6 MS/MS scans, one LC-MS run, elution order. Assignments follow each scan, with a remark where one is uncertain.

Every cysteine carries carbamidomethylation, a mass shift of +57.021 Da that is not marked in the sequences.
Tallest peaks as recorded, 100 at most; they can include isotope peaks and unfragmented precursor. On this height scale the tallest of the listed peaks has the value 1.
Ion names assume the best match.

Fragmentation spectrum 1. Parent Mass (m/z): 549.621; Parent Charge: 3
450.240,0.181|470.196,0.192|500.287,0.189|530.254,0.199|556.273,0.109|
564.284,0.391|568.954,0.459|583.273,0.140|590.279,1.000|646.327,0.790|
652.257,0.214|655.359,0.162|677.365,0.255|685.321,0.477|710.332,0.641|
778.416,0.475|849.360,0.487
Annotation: y4 = 450.24, y5-CH4SO = 500.29, b5 = 556.27, y5 = 564.28, int. PENEL = 583.27, y6 = 677.37, b6 = 685.32, y7 = 778.42
Match: SKPENELATLNGVM[Oxidation]K
Confidence: 0.90
Not ruled out: none in contention
Matched intensity: 35% | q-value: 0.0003

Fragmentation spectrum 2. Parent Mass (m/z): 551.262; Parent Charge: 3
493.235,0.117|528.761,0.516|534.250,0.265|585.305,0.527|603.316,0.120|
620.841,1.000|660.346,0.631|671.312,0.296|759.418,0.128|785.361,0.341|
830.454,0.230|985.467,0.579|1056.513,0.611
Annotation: y8++ = 493.24, y9++ = 528.76, y4 = 534.25, y10++ = 585.31, b6-CH4SO = 603.32, y5 = 671.31, y6 = 785.36, y8 = 985.47, y9 = 1056.51
Match: M[Oxidation]ATYLASLNHEETR
Confidence: 0.90
Not ruled out: none in contention
Matched intensity: 63% | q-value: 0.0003

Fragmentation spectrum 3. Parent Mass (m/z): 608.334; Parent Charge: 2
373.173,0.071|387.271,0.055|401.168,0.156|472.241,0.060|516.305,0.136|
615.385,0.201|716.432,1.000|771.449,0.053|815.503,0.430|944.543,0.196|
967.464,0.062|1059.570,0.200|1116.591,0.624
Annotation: a4 = 373.17, y3 = 387.27, b4 = 401.17, y5 = 615.39, y6 = 716.43, y7 = 815.50, y8 = 944.54, y9 = 1059.57, y10 = 1116.59
Match: VGDEVTVEVLR
Confidence: 0.99
Not ruled out: none in contention
Matched intensity: 90% | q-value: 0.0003

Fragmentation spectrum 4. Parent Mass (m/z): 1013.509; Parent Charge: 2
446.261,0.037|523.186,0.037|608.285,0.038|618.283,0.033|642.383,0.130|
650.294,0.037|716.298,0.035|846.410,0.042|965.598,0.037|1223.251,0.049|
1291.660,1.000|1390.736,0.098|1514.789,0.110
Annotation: y4 = 446.26, b5-H2O = 618.28, y6 = 642.38, y11 = 1291.66, y12 = 1390.74
Match: YETELVPFEEFPVALDK
Confidence: 0.90
Not ruled out: none in contention
Matched intensity: 77% | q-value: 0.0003

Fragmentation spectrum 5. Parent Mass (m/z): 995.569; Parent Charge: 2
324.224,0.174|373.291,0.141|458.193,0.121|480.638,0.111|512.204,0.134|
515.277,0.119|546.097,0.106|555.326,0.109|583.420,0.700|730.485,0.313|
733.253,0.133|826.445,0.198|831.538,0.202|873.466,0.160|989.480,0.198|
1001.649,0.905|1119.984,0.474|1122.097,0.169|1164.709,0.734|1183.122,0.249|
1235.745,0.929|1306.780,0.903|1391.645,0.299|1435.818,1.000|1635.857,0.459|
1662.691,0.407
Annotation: int. QAEE = 458.19, b5 = 555.33, y5 = 583.42, y6 = 730.49, b8 = 826.45, y7 = 831.54, y16-H2O++ = 873.47, b9 = 989.48, y9 = 1001.65, y10 = 1164.71, y11 = 1235.75, y12 = 1306.78, y13 = 1435.82
Match: ILQAEEAAYGLTFPLLLK
Confidence: 0.90
Not ruled out: none in contention
Matched intensity: 69% | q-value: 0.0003

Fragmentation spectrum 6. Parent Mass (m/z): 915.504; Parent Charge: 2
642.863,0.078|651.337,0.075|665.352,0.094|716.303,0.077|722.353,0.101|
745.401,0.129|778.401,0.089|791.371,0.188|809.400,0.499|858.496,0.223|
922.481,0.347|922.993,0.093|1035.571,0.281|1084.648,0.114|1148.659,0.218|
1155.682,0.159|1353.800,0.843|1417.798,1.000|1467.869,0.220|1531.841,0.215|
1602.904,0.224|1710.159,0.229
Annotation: y5 = 665.35, y7-CH4SO = 745.40, y7 = 809.40, y16++ = 858.50, y8 = 922.48, y9 = 1035.57, y10 = 1148.66, y13-CH4SO = 1353.80, y13 = 1417.80, y14 = 1531.84
Match: NLANPTALLLSGVMM[Oxidation]LR
Confidence: 0.50
Not ruled out: NLANPTALLLSGVM[Oxidation]MLR (prob. 0.45)

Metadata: Source species: Arabidopsis thaliana. Enzymatic digestion was performed using trypsin. MS used: Q Exactive.